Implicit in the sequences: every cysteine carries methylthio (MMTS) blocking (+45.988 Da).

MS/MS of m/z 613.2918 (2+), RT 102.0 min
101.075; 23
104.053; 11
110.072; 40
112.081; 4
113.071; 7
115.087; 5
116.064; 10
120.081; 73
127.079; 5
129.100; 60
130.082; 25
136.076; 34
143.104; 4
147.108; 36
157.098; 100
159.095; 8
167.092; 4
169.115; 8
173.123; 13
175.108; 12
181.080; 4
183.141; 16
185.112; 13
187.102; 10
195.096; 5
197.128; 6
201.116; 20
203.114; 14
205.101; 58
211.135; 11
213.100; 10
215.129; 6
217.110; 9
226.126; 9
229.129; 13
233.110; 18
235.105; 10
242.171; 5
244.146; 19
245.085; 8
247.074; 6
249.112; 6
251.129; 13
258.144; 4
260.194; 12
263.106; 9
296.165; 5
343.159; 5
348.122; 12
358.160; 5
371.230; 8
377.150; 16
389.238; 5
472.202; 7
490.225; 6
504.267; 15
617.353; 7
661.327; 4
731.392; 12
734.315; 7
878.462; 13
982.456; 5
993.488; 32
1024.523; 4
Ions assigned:
  260.19 y2
  389.24 y3
  504.27 y4
  617.35 y5
  731.39 y6
  878.46 y7
  993.49 y8
  348.12 b3
  129.10 y1-18
  371.23 y3-18
  205.10 a2
  343.16 internal-NID
  358.16 internal-IDE
  472.20 internal-NIDE
  490.23 internal-DFNI
  104.05 imm M
  120.08 imm F
Candidates: {"TMDFNIDEIK": 0.99}
Formula: C53H84N12O19S
Theoretical neutral mass: 1224.5696 Da
Error: -0.5 ppm
Share of listed intensity explained: 35%
Bonds covered: 7 of 9
Neutral mass: 1224.569 Da

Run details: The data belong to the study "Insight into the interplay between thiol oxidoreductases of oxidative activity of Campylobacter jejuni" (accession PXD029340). Sample: Campylobacter jejuni subsp. jejuni 81116. Proteolysis: trypsin. Acquisition was done on Q Exactive.